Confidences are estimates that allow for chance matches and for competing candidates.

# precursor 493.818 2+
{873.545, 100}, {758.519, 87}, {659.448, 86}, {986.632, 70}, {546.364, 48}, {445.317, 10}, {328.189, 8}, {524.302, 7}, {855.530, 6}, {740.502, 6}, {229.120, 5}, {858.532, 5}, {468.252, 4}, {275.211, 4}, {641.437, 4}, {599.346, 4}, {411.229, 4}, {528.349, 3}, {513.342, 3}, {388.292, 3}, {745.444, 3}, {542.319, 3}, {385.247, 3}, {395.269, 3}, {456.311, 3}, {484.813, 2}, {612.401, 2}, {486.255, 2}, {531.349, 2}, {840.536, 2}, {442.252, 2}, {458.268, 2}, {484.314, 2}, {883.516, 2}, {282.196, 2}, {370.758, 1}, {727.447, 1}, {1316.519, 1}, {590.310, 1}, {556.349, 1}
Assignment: LDVLTGLKK 99%
Modified residues: none
Chemical formula: C45H83N11O13
Calculated monoisotopic mass: 985.6172 Da
Matched intensity: 89%
Bond coverage: 7 of 8
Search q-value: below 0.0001
Order not fixed by the main ion series: none
Ions assigned: b2 229.120; y2 275.211; b3 328.189; y7-H2O(2+) 370.758; internal-LTGL 385.247; y3 388.292; y4 445.317; p-H2O(2+) 484.813; y5-H2O 528.349; b5 542.319; y5 546.364; b6 599.346; y6-H2O 641.437; y6 659.448; y7-H2O 740.502; y7 758.519; y8-H2O 855.530; y8 873.545; p 986.632

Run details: This one is from Phytophthora nicotianae. Sample conditions: material: zoospore flagella membrane fraction; time: zoospore stage; medium: V8 liquid medium, then 2% water agar for 7 days, zoospores released in water; extract: membrane-enriched (Mem-PER), SDS-PAGE gel band in-gel tryptic digest. The peptides come from proteins digested with trypsin. Mass spectrometer used: timsTOF Pro.